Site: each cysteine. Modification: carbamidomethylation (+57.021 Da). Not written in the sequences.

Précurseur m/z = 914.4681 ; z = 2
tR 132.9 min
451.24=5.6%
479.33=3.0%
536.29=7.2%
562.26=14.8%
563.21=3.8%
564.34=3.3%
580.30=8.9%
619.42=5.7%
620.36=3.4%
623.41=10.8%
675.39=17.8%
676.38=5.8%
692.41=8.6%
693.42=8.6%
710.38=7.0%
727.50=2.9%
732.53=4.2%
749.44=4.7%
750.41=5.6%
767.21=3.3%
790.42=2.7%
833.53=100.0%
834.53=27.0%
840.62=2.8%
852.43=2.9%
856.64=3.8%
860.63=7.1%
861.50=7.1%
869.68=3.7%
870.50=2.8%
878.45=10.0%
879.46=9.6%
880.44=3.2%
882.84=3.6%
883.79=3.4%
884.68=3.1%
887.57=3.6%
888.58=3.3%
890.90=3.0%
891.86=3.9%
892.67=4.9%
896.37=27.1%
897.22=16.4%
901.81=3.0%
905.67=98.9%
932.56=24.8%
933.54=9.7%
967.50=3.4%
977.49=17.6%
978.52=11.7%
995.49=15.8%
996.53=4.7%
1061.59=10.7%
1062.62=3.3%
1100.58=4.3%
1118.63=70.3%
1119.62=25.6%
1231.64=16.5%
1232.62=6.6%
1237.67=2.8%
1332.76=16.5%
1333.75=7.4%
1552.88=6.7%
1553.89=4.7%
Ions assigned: {"536.29": "y4", "623.41": "y5 +S", "833.53": "y7 +PI", "932.56": "y8 +V", "1061.59": "y9 +E", "1118.63": "y10 +G", "1231.64": "y11 +I", "1332.76": "y12 +T", "1552.88": "y14 +GY", "710.38": "b6", "896.37": "b8 +GE", "995.49": "b9 +V", "1100.58": "y10-H2O", "479.33": "b4-NH3", "580.30": "b5-NH3", "692.41": "b6-H2O", "693.42": "b6-NH3", "749.44": "b7-H2O", "750.41": "b7-NH3", "878.45": "b8-H2O", "977.49": "b9-H2O", "967.50": "a9", "905.67": "precursor-H2O^2", "834.53": "y7 isotope", "897.22": "b8 isotope", "933.54": "y8 isotope", "996.53": "b9 isotope", "1062.62": "y9 isotope", "1119.62": "y10 isotope", "1232.62": "y11 isotope", "1333.75": "y12 isotope", "1553.89": "y14 isotope"}
Assignment: QFGYTIGEVPISFVDR (prob. 0.99)
PTMs: none
Elemental formula: C85H126N20O25
Monoisotopic mass: 1826.9203 Da
Mass error: +0.7 ppm
Residues the ladder does not order: Q1-F2, G3-Y4, P10-I11, F13-R16

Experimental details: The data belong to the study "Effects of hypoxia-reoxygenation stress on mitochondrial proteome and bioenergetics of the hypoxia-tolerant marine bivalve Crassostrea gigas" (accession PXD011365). The sample material stems from Magallana gigas. Conditions of this sample: material: gill mitochondria; extract: phosphoprotein-enriched mitochondrial proteins. Protease: trypsin. Spectra were acquired by CID fragmentation. Expect fragment mass errors of up to 0.5 m/z.